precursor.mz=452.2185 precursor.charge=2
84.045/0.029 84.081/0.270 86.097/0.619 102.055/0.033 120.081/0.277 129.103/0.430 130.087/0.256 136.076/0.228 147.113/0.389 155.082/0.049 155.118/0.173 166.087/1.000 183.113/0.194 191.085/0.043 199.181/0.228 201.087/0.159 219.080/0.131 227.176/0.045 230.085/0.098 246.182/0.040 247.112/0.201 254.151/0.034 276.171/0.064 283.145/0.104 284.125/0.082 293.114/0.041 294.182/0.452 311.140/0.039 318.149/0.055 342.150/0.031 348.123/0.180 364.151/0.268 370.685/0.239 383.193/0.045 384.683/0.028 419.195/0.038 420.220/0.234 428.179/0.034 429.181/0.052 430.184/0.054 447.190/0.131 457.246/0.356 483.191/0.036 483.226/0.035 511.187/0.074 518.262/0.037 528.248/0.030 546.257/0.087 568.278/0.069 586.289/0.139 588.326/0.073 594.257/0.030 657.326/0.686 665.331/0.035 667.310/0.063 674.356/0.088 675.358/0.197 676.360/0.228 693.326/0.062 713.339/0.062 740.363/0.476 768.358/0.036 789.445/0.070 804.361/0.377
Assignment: VM(ox)AEYFK [0.99]
Molecular formula: C42H62N8O12S | Matched intensity: 59% | Backbone bonds with an ion: 6 of 6 | Observed mass: 902.422 Da
Assignments:
y5+: 657.33
y6-CH4SO+: 740.36
y2+: 294.18
y1-H2O+: 129.10
y1+: 147.11
y6+: 804.36
y3+: 457.25
Imm-F: 120.08
Imm-K-NH3: 84.08
int(AEY): 364.15
y1-NH3+: 130.09
precursor-CH4SO++: 420.22
Imm-Y: 136.08
b2+: 247.11
b2-CH4SO+: 183.11
int(M(ox)AE): 348.12
y4+: 586.29
b4+: 447.19
b5-CH4SO+: 546.26
int(M(ox)AEY): 511.19
y4-H2O+: 568.28
y2-H2O+: 276.17
b6-CH4SO+: 693.33
b3+: 318.15
b4-H2O+: 429.18
b4-CH4SO+: 383.19
a4+: 419.20
b3-CH4SO+: 254.15
Imm-E: 102.06
Imm-E-H2O: 84.05

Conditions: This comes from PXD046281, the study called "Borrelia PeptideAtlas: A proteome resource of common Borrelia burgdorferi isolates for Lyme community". The sample material stems from Borreliella burgdorferi. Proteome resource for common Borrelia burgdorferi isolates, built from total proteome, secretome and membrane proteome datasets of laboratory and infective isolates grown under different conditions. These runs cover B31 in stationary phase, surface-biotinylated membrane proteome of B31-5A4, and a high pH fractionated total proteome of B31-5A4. Experimental condition: run type: fraction series; strain: B31-5A4; extract: total proteome, high pH reversed-phase fractionation; fraction: fraction 12.